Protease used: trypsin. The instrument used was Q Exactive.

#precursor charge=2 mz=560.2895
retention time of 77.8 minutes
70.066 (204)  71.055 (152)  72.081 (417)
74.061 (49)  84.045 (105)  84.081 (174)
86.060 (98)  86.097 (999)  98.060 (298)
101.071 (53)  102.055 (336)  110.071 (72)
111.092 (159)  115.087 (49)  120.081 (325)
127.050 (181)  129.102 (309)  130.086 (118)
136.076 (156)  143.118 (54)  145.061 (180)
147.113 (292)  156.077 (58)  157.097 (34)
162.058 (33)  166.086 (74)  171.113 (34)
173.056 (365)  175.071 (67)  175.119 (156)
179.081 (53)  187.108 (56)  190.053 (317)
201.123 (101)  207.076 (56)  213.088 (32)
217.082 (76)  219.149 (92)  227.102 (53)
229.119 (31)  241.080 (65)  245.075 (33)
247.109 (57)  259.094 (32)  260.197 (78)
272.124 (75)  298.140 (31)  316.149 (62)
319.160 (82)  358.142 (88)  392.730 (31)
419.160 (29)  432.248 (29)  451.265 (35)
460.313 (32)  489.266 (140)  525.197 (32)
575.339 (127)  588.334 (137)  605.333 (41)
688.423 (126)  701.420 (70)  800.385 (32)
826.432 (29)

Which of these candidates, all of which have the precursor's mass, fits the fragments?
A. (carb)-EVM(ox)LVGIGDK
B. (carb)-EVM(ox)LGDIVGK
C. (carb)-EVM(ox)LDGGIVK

Choice A, (carb)-EVM(ox)LVGIGDK. Compare the matched b and y ions: 9 for A, 6 for B and 6 for C.

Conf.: probable, 90%
Assignments:
72.081: V immonium
84.045: E-H2O immonium
84.081: K-NH3 immonium
86.097: L/I immonium
102.055: E immonium
129.102: y1-H2O
130.086: y1-NH3
145.061: a1
147.113: y1
173.056: b1
272.124: b2
319.160: y3
419.160: b3
432.248: y4
489.266: y5
588.334: y6
701.420: y7